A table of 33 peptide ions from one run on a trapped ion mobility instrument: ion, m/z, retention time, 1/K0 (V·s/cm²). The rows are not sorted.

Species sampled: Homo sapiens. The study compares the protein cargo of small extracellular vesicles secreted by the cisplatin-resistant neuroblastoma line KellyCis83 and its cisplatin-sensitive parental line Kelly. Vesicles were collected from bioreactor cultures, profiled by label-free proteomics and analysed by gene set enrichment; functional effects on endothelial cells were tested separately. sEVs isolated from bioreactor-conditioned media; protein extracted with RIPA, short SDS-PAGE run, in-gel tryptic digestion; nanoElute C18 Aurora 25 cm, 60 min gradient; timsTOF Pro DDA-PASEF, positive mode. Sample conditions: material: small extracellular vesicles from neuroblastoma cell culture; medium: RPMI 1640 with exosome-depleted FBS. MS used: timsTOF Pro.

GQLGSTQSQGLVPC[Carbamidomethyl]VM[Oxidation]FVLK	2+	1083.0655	45.7	1.210
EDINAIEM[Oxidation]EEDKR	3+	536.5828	18.1	0.827
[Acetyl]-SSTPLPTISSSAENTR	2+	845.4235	29.1	1.039
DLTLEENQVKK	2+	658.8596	17.0	0.967
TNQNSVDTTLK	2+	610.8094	12.7	0.906
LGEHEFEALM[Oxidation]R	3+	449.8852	23.1	0.742
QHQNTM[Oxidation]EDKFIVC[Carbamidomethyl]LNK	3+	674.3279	21.2	0.906
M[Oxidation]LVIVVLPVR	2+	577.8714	44.6	0.892
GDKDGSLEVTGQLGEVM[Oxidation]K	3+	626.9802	24.5	0.837
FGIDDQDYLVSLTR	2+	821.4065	45.7	1.033
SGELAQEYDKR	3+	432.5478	11.3	0.737
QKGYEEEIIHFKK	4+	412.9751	17.8	0.726
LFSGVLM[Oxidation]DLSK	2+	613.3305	40.1	0.920
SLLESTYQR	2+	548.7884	20.6	0.868
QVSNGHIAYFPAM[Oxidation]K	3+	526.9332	20.1	0.883
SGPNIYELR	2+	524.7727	25.3	0.837
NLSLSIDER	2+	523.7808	26.9	0.865
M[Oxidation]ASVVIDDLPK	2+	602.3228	29.8	0.924
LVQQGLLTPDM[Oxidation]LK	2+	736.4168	32.4	1.007
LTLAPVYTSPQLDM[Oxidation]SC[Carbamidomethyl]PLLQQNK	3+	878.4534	44.1	0.965
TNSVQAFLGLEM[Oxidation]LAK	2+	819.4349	47.4	1.057
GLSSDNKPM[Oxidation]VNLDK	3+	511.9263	15.7	0.750
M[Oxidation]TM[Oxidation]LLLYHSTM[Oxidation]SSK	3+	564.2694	20.4	0.857
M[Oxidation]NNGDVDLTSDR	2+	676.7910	14.5	0.925
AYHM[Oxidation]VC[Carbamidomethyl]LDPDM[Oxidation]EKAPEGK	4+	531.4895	16.4	0.836
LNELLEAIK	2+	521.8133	34.8	0.860
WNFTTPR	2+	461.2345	25.7	0.791
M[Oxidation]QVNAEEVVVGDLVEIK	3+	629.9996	46.5	0.915
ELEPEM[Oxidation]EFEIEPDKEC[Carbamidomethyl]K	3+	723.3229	29.4	0.956
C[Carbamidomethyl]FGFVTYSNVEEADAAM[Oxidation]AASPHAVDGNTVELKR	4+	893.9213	36.2	1.026
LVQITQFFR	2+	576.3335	43.6	0.888
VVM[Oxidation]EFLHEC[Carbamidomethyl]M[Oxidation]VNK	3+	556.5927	21.2	0.785
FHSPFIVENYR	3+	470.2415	29.6	0.788